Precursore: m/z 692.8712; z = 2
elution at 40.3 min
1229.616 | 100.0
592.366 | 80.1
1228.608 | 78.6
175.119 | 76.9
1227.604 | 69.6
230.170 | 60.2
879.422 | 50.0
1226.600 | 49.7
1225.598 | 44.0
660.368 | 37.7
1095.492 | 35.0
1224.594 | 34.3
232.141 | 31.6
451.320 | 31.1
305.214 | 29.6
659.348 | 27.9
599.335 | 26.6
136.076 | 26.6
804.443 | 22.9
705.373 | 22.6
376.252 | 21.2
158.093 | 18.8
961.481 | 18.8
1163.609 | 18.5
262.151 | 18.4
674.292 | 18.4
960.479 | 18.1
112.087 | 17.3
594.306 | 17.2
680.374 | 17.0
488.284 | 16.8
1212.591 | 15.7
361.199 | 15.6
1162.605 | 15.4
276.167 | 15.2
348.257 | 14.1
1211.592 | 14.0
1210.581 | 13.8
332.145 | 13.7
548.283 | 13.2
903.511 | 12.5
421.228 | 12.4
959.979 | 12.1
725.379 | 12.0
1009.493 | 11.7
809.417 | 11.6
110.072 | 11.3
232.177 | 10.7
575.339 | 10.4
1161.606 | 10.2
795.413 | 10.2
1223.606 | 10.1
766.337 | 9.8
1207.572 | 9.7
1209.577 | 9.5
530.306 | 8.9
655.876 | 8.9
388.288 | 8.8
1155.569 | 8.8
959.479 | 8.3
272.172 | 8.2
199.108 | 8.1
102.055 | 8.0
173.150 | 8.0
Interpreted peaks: 175.119 [y1+ +R] | 232.141 [y2+ +G] | 680.374 [y6+] | 809.417 [y7+ +E] | 1009.493 [y9+ +AE] | 376.252 [b1+ +(+304.21)-A] | 705.373 [b4+ +AEE] | 804.443 [b5+ +V] | 903.511 [b6+ +V] | 158.093 [y1-NH3+] | 348.257 [a1+] | 102.055 [immonium E] | 112.087 [immonium R-NH3] | 136.076 [immonium Y] | 305.214 [whole tag]
Top hit: (+304.21)-AAEEVVYSGR
Conf.: 99%
Modified residues: a TMTpro tag on the N-terminus | Monoisotopic mass: 1383.7319 Da | Precursor error: -2.9 ppm | Intensity explained: 23% | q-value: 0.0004

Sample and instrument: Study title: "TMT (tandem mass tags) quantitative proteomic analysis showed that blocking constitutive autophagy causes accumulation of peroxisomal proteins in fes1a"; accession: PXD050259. Organism: Arabidopsis thaliana. Sample conditions: material: seedlings; medium: MS solid medium. The sample was digested using trypsin. Setup: Q Exactive HF, HCD.